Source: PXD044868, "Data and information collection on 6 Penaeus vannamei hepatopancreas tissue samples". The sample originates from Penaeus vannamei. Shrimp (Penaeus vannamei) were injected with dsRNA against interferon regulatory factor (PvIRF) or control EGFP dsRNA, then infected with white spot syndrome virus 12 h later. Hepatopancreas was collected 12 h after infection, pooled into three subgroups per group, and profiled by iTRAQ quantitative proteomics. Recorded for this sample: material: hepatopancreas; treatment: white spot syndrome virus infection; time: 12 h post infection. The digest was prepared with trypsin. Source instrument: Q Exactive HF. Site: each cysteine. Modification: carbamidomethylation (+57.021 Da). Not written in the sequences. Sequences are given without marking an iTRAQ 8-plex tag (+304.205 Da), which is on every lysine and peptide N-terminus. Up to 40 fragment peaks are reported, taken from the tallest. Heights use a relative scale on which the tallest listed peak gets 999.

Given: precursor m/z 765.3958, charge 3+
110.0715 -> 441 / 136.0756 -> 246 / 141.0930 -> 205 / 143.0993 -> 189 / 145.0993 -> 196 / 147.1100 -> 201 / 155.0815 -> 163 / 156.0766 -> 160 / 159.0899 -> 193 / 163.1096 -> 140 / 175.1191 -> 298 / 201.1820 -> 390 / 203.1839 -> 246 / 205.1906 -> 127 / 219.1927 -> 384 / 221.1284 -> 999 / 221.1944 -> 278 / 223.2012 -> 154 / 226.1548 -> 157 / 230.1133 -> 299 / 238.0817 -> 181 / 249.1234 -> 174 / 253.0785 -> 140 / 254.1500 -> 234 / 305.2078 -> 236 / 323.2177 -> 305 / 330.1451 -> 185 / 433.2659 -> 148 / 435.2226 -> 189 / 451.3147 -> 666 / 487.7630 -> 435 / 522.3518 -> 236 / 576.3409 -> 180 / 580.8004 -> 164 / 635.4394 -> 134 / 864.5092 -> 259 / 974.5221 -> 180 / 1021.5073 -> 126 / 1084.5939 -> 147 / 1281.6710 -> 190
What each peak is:
* 451.31 = y1
* 1021.51 = y6
* 576.34 = b2
* 974.52 = b6
* 487.76 = b6++
* 580.80 = b7++
* 110.07 = imm(H)
* 159.09 = imm(W)
Assignment: RDPSVN(deam)WICDASHK
Chance of being right: 0.55
Measured neutral mass: 2293.166 Da